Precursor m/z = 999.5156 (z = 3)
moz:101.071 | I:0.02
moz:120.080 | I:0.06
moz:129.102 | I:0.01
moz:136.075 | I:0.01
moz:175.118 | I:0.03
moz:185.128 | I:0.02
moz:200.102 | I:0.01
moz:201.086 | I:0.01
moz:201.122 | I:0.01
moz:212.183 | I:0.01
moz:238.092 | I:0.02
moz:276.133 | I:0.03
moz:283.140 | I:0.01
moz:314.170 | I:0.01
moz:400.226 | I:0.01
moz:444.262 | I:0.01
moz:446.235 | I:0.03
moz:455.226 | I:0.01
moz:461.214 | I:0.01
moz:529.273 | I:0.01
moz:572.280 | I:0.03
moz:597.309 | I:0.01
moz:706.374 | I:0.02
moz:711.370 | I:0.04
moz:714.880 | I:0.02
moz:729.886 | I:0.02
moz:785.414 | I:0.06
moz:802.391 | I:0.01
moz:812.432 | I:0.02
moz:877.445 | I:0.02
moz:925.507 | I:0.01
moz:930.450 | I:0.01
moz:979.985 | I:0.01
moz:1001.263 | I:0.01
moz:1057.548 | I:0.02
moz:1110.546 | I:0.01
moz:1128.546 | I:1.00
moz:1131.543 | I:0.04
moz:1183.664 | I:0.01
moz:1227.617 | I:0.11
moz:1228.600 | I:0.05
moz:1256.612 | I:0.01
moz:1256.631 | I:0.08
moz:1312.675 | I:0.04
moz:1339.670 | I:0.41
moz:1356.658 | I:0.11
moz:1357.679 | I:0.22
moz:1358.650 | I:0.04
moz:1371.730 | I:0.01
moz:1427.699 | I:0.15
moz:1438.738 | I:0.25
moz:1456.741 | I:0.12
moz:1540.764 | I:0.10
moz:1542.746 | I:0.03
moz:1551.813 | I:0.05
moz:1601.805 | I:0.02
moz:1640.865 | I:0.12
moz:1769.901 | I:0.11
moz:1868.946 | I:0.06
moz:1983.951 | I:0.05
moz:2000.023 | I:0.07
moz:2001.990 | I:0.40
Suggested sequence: FQNAPRETLAQTVLAEVPTQMVSYFR
ID confidence: 0.99
Not ruled out: none close
Calculated mass: 2995.5226 Da
Matched intensity: 76%
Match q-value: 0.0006
Marked peaks:
ion	m/z
y1+	175.118
y4+	572.280
y6+	802.391
y7+	930.450
y9+	1128.546
y10+	1227.617
y11+	1356.658
y12+	1427.699
y13+	1540.764
y16+	1868.946
b2+	276.133
b4+	461.214
b9+	1057.548
b9++	529.273
b11+	1256.631
b12+	1357.679
b13+	1456.741
b14++	785.414
b15+	1640.865
b16+	1769.901
y9-H2O+	1110.546
b12-H2O+	1339.670
b13-H2O+	1438.738
b14-H2O+	1551.813
b15-NH3++	812.432
int LA	185.128
int AQ	200.102
int AE	201.086
int TV	201.122
int NAP	283.140
int LAE	314.170
imm(Q)	101.071
imm(F)	120.080
imm(Y)	136.075

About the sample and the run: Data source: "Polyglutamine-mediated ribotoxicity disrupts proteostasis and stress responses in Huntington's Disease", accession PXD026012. The study's record names Homo sapiens and Mus musculus. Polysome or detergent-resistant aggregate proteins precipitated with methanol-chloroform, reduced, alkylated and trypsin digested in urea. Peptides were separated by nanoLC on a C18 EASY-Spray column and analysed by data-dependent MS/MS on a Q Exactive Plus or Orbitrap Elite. Experimental condition: method: HCD, Orbitrap MS/MS peak list (MaxQuant). Protease used: trypsin. The software merged each recognised isotope cluster into one peak at charge 1.